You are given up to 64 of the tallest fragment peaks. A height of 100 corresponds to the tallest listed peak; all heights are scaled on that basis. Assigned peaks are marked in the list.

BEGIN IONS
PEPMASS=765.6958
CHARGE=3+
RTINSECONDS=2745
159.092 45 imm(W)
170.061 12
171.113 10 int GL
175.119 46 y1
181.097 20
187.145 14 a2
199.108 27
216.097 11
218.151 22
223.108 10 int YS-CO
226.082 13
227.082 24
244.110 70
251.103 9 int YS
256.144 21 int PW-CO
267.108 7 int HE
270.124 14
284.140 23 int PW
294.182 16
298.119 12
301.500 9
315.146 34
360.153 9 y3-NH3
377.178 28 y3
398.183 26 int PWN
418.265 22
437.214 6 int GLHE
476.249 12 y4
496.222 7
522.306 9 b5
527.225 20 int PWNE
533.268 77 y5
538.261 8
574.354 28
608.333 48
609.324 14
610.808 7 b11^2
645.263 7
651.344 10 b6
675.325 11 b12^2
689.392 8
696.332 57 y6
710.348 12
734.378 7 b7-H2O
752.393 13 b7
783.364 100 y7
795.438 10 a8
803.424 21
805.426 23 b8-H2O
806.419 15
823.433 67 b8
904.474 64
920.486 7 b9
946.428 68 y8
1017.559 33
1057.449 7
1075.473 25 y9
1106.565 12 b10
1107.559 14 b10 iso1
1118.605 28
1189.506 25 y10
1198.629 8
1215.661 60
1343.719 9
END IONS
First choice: LTGLHETAPWNEYSYGVSDR - 99%
Elemental formula: C102H147N27O34; Share of listed intensity explained: 55%; Source protein: Glutamine synthetase (OGH68_09730, A0ABY6I683); Residues: 274-293; Organism: Streptomyces peucetius; Precursor neutral mass: 2294.066 Da
Likely also present: WGAPTITNDGVSIAK (2+), giving 218.151 = y2, 244.110 = b2, 315.146 = b3, 418.265 = y4, 574.354 = y6, 803.424 = y8, 904.474 = y9, 1017.559 = y10, 1118.605 = y11, 1215.661 = y12, 1343.719 = y14

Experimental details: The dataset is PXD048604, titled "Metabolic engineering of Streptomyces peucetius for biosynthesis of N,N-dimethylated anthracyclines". Taxonomy: Streptomyces peucetius subsp. caesius. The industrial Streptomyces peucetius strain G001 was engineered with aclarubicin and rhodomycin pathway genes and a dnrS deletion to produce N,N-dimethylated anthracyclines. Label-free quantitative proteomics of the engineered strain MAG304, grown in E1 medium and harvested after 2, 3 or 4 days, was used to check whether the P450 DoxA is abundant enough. Proteins were proteolysed with trypsin. Measured on Q Exactive HF (HCD).